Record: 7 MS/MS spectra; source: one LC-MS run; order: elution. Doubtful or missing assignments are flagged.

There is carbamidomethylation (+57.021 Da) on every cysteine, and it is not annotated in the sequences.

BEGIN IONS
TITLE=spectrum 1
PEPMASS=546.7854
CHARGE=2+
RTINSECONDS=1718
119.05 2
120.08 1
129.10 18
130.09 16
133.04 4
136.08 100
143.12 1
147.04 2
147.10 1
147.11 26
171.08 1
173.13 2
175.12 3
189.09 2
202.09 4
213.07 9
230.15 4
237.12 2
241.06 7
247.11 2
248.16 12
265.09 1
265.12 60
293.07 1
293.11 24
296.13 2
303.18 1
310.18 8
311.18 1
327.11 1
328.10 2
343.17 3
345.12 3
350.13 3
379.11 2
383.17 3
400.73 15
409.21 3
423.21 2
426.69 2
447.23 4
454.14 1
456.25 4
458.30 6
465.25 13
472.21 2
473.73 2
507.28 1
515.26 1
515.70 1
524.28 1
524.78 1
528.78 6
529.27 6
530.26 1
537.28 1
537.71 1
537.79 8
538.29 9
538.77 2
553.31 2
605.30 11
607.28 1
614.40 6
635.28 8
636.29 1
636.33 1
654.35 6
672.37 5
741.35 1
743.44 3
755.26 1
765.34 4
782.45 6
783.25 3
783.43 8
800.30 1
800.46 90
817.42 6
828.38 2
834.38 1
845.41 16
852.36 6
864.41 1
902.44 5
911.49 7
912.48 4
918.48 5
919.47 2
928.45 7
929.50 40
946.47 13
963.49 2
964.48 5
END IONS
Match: unidentified

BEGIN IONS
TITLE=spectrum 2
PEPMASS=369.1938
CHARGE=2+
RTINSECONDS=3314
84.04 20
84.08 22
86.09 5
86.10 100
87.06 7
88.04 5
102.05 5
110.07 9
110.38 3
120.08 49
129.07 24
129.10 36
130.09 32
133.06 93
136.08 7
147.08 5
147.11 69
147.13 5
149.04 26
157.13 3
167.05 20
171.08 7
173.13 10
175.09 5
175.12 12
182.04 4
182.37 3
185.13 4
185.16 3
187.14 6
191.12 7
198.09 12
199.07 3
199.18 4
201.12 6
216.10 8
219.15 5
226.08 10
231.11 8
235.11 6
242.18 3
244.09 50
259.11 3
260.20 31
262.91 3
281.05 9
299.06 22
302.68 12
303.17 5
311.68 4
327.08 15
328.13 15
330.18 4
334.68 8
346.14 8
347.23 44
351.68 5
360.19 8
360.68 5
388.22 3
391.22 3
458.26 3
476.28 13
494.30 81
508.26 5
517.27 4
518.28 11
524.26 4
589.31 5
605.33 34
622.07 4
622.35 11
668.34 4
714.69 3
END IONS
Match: none found

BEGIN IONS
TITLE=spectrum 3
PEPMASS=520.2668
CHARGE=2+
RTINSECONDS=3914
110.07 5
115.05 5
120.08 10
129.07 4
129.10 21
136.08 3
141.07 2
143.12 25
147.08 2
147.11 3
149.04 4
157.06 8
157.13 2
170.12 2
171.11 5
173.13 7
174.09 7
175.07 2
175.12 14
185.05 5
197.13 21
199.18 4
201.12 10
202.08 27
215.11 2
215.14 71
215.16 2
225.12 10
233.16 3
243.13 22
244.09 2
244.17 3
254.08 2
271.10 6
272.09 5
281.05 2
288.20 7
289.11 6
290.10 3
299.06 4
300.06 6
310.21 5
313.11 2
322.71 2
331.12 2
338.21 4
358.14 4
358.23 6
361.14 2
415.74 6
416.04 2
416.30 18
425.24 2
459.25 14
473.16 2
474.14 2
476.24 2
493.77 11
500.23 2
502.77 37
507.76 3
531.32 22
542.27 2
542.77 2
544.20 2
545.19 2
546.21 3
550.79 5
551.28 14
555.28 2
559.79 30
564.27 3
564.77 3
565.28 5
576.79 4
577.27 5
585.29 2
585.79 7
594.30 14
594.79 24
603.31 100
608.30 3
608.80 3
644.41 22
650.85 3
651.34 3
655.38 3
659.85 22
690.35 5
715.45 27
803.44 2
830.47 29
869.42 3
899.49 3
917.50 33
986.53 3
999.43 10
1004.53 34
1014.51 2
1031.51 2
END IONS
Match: no reliable match

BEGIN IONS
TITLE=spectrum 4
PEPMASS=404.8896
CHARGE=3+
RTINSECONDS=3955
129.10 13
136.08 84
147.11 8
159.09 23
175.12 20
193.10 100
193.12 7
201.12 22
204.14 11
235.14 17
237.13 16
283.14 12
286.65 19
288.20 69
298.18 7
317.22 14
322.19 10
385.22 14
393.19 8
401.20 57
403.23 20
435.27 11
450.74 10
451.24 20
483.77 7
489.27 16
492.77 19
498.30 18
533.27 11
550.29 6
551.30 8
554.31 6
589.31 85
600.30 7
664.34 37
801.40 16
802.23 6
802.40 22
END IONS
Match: no confident match

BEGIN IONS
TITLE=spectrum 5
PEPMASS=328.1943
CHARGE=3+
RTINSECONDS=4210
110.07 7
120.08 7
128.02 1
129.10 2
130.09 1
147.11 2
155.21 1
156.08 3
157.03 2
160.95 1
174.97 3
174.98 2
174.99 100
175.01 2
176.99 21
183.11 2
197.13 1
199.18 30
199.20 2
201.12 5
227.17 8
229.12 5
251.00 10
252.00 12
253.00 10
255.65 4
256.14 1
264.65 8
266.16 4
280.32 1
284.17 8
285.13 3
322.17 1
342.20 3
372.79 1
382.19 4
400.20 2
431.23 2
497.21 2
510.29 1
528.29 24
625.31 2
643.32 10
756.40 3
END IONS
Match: unknown

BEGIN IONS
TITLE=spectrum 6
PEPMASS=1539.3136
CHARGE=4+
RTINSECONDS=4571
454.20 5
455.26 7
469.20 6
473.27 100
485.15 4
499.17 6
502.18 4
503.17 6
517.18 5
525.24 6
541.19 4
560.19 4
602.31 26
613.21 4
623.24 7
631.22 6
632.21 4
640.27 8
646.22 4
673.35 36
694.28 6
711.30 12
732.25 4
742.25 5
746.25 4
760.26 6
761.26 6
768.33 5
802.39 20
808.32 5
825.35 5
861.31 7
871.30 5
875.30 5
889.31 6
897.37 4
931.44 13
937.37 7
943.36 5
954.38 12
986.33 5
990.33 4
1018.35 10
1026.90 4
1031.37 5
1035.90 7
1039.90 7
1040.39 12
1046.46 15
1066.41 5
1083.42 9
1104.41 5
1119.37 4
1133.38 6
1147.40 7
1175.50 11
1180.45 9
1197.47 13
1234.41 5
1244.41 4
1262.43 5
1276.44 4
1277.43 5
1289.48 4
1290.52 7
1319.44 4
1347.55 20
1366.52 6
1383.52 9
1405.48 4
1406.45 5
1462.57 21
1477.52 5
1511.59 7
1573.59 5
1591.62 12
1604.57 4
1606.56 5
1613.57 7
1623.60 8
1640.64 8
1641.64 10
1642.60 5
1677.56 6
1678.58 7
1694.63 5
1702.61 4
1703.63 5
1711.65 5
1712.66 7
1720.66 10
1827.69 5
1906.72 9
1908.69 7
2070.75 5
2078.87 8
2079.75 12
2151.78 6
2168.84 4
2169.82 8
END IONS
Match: no reliable match

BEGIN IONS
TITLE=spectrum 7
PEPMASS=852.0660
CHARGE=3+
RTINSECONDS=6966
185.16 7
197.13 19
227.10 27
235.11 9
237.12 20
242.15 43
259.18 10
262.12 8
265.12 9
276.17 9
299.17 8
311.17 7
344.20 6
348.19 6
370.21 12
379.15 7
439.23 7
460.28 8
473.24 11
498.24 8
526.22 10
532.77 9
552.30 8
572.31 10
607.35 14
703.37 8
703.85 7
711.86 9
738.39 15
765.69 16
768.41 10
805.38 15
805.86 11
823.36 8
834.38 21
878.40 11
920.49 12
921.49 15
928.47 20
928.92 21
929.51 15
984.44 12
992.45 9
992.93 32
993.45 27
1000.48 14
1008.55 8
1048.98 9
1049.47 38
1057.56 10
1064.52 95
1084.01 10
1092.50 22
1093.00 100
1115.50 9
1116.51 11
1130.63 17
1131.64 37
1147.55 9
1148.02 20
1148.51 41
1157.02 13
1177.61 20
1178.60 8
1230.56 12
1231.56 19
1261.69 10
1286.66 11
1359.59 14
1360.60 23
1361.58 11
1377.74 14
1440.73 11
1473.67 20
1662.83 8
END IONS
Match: none found
Part of the spectrum fits: AGLQSLETSGHLEDDFDMFALTR, 3+, precursor 851.73. Ions: 242.15 (b3), 276.17 (y2), 370.21 (b4), 460.28 (y4), 607.35 (y5), 1359.59 (y11)

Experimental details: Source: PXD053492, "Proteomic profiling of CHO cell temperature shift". The analysed material came from Cricetulus griseus. The sample: strain: CHO-K1 (monoclonal antibody producing); material: cells; medium: SFM-II; treatment: temperature shift to 31 °C. Protein digestion was performed with trypsin. Measured on Orbitrap Eclipse (HCD).